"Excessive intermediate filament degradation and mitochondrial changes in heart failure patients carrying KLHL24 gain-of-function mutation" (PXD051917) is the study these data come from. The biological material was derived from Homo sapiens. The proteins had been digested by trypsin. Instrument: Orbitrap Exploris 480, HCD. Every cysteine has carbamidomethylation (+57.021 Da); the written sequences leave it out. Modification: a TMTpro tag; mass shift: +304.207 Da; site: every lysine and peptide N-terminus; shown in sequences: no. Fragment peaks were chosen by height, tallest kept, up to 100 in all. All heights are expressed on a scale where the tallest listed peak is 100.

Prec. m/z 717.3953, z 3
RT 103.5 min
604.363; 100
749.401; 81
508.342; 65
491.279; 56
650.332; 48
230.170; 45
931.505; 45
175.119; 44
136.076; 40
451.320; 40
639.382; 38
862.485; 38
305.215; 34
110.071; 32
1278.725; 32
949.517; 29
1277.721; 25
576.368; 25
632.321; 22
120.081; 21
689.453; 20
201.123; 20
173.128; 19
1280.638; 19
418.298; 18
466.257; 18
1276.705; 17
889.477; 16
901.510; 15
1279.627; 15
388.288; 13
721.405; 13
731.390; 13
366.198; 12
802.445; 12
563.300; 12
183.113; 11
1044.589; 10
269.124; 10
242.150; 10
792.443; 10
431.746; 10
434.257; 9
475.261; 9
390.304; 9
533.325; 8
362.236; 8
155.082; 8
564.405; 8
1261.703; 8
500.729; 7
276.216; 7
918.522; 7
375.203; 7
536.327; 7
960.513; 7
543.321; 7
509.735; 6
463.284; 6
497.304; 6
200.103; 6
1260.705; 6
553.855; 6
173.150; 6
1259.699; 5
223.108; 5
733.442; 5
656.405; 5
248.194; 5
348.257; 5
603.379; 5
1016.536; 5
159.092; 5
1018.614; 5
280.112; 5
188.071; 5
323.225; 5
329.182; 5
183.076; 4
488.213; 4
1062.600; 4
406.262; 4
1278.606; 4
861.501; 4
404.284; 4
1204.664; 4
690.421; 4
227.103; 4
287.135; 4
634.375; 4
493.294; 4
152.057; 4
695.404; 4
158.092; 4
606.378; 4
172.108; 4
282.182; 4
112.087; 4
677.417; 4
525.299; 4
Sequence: EESVISLQASYMGK, 99%
Chemical formula: C82[13C]14H158N18[15N]4O30S | Calculated monoisotopic mass: 2149.1586 Da | Error: +2.5 ppm | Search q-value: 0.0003 | Protein: Nesprin-2 (SYNE2, Q8WXH0) | Species: Homo sapiens | Neutral mass: 2149.164 Da | Order taken from the database: none
Fragment assignments:
mz,ion
136.076,Y immonium
269.124,internal QAS-H2O
287.135,internal QAS
305.215,cleaved tag
329.182,internal SLQ
406.262,a1
434.257,b1
451.320,y1
508.342,y2
563.300,b2
632.321,b3-H2O
639.382,y3
650.332,b3
721.405,a4
731.390,b4-H2O
749.401,b4
802.445,y4
862.485,b5
889.477,y5
931.505,b6-H2O
949.517,b6
960.513,y6
1044.589,b7-H2O
1062.600,b7
1261.703,b9